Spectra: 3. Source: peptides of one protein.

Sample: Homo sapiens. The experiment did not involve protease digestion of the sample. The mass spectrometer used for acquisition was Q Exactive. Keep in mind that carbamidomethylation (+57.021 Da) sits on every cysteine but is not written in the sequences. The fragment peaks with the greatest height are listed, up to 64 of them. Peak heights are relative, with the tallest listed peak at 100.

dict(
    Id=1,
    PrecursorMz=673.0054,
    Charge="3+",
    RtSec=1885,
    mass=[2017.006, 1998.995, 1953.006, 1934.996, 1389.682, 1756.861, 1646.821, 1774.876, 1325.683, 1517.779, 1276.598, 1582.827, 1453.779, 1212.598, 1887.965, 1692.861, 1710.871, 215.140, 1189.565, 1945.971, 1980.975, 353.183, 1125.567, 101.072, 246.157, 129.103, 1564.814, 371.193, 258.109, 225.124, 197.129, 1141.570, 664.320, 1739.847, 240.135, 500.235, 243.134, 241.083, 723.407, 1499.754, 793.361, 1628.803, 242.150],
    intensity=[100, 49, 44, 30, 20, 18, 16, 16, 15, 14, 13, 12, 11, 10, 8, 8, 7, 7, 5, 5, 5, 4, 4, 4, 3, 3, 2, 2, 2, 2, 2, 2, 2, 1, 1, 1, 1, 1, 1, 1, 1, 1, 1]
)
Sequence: ELQEKLSPLGEEM[Oxidation]RDRA [0.99]
Peak assignments: 246.157 -> y2; 664.320 -> y5; 793.361 -> y6; 1189.565 -> y10; 1276.598 -> y11; 1389.682 -> y12; 1517.779 -> y13; 1646.821 -> y14; 1774.876 -> y15; 1887.965 -> y16; 243.134 -> b2; 371.193 -> b3; 500.235 -> b4; 1125.567 -> y10-CH4SO; 1212.598 -> y11-CH4SO; 1325.683 -> y12-CH4SO; 1453.779 -> y13-CH4SO; 1499.754 -> y13-H2O; 1582.827 -> y14-CH4SO; 1628.803 -> y14-H2O; 1710.871 -> y15-CH4SO; 1756.861 -> y15-H2O; 225.124 -> b2-H2O; 353.183 -> b3-H2O; 723.407 -> b6-H2O; 215.140 -> a2; 2017.006 -> prec; 101.072 -> immonium Q

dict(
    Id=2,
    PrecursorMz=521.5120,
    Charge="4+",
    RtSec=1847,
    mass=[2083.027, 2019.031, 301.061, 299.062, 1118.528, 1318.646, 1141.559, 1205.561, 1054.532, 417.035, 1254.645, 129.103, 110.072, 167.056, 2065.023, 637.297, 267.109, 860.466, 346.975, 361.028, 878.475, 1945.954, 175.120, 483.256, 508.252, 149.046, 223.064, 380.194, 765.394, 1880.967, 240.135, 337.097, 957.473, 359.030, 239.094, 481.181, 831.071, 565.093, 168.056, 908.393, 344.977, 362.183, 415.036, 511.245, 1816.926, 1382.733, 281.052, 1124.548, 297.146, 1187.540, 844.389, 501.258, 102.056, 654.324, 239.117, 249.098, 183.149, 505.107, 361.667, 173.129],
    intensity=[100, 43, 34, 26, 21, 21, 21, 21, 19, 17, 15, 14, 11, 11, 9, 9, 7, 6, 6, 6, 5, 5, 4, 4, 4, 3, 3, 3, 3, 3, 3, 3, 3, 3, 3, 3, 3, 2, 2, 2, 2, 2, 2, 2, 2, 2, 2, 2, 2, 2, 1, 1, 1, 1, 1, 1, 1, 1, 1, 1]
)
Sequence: HELQEKLSPLGEEM[Oxidation]RDR [0.99]
Peak assignments: 175.120 -> y1; 297.146 -> y4++; 361.667 -> y5++; 908.393 -> y7; 511.245 -> y8++; 1118.528 -> y9; 1205.561 -> y10; 1318.646 -> y11; 1816.926 -> y15; 1945.954 -> y16; 267.109 -> b2; 380.194 -> b3; 508.252 -> b4; 637.297 -> b5; 765.394 -> b6; 878.475 -> b7; 483.256 -> b8++; 844.389 -> y7-CH4SO; 957.473 -> y8-CH4SO; 1054.532 -> y9-CH4SO; 1141.559 -> y10-CH4SO; 1187.540 -> y10-H2O; 1254.645 -> y11-CH4SO; 1382.733 -> y12-CH4SO; 249.098 -> b2-H2O; 362.183 -> b3-H2O; 860.466 -> b7-H2O; 239.117 -> a2; 2083.027 -> prec; 102.056 -> immonium E; 110.072 -> immonium H

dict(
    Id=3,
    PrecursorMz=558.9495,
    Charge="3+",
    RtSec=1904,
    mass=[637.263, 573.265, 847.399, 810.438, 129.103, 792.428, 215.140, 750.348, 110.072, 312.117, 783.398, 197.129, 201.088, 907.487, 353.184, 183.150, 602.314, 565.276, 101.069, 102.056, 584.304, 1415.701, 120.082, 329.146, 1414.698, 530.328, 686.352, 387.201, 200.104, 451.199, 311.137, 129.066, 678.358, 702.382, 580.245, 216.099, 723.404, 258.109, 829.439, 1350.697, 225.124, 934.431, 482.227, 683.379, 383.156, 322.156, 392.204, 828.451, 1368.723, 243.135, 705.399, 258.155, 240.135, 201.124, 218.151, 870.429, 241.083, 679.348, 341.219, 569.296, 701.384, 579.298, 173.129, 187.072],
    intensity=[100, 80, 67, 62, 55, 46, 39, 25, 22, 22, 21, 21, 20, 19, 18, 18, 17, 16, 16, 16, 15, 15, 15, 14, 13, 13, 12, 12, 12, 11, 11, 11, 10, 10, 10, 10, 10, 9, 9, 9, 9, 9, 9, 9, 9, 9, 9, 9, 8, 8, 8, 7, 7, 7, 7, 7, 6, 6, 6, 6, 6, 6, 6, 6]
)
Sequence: ELQEKLSPLGEEM[Oxidation]R [0.99]
Peak assignments: 322.156 -> y2; 451.199 -> y3; 580.245 -> y4; 637.263 -> y5; 750.348 -> y6; 847.399 -> y7; 934.431 -> y8; 243.135 -> b2; 828.451 -> b7; 258.155 -> y2-CH4SO; 387.201 -> y3-CH4SO; 573.265 -> y5-CH4SO; 686.352 -> y6-CH4SO; 783.398 -> y7-CH4SO; 870.429 -> y8-CH4SO; 1368.723 -> y12-CH4SO; 1414.698 -> y12-H2O; 225.124 -> b2-H2O; 353.184 -> b3-H2O; 482.227 -> b4-H2O; 723.404 -> b6-H2O; 810.438 -> b7-H2O; 907.487 -> b8-H2O; 102.056 -> a1; 215.140 -> a2; 173.129 -> internal LS-CO; 187.072 -> internal GE; 201.124 -> internal LS; 258.109 -> internal QE; 1415.701 -> y12-H2O isotope

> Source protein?
Apolipoprotein A-I (APOA1, P02647).

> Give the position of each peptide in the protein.
HELQEKLSPLGEEMRDR (159-175), ELQEKLSPLGEEMR (160-173), ELQEKLSPLGEEMRDRA (160-176).

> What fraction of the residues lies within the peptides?
Together they cover 18 out of 267 residues (7%).